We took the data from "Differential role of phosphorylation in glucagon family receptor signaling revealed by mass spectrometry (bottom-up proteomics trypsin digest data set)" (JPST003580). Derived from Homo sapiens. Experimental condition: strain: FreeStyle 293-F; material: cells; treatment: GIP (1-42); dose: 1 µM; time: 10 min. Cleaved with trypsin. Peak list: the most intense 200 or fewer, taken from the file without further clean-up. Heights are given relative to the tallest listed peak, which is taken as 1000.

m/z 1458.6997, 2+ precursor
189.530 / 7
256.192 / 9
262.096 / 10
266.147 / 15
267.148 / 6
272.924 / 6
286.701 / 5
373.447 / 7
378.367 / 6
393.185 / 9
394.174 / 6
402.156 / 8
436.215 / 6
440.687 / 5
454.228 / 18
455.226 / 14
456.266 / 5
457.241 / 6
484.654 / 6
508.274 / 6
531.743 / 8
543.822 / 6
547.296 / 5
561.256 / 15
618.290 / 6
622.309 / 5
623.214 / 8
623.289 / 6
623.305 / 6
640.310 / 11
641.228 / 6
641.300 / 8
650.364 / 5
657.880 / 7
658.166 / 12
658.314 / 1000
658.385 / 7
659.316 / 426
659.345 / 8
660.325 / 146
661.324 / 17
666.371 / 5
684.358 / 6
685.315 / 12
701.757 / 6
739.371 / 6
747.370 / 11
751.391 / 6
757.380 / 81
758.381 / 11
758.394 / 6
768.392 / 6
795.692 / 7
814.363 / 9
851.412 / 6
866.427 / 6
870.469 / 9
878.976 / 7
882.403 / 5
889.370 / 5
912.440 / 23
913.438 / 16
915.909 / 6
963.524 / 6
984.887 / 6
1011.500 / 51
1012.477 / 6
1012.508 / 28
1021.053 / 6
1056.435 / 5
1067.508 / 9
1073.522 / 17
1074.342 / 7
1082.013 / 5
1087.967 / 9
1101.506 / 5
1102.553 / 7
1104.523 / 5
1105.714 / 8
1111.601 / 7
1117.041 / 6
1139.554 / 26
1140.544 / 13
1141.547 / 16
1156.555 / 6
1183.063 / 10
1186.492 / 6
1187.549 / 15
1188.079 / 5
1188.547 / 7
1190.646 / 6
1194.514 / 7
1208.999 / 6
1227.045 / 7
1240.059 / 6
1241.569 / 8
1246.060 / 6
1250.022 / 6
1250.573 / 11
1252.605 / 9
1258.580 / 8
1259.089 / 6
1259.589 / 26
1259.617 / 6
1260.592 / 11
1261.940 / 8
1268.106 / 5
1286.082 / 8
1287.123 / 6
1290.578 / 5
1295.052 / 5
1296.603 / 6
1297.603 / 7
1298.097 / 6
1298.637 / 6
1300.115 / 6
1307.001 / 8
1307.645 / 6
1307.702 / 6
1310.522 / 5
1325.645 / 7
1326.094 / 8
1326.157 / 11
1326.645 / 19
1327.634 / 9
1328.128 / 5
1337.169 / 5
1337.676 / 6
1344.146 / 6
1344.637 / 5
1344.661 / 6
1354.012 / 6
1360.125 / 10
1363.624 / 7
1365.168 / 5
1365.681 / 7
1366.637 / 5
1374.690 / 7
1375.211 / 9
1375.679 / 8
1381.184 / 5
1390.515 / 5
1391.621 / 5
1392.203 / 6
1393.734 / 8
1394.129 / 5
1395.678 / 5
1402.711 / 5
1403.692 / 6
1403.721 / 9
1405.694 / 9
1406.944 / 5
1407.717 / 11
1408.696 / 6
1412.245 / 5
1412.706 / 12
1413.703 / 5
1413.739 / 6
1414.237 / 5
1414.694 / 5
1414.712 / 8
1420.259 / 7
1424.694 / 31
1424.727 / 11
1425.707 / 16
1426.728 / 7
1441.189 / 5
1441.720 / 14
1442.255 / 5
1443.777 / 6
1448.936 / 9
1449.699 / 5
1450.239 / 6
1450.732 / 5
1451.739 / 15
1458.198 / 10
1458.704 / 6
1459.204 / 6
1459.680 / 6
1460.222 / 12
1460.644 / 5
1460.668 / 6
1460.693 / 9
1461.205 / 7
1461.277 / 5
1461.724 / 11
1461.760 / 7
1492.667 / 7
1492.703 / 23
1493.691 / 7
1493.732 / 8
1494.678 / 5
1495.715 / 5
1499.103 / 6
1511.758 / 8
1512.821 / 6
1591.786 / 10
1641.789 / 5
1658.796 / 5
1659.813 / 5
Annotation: y5 561.256; y6 658.314; y7 757.380; y8 870.469; y11 1187.549; y12 1258.580; y14 1492.703; y15 1591.786; b8 685.315; b10 912.440; b11 1011.500; b12 1139.554; b13 1325.645; b14 1424.727; b15 1511.758; b16 1658.796; y6-H2O 640.310; y7-H2O 739.371; b13-H2O 1307.645; b14-NH3 1407.717; b15-H2O 1493.732; b16-NH3 1641.789; precursor-H2O++ 1449.699; precursor++ 1458.704; int(PPA) 266.147; int(PPAST) 454.228; int(PPA) 13C 267.148; y6 13C 659.316; y6 13C2 660.325; y6 13C3 661.324; y7 13C 758.381; b10 13C 913.438; b11 13C 1012.508; y11 13C 1188.547; precursor++ 13C 1459.204; b16 13C 1659.813
Peptide candidates:
* GSTPEAAAQVVQWVSFADSDIVPPASTW, probable, 90%
Theoretical neutral mass: 2915.3978 Da; Explained intensity: 63%; Protein: Elongation factor 1-gamma (EEF1G, P26641); Neutral mass: 2915.385 Da; Residues whose order the peaks leave open: G1-A8, Q9-V10, D18-D20, P24-W28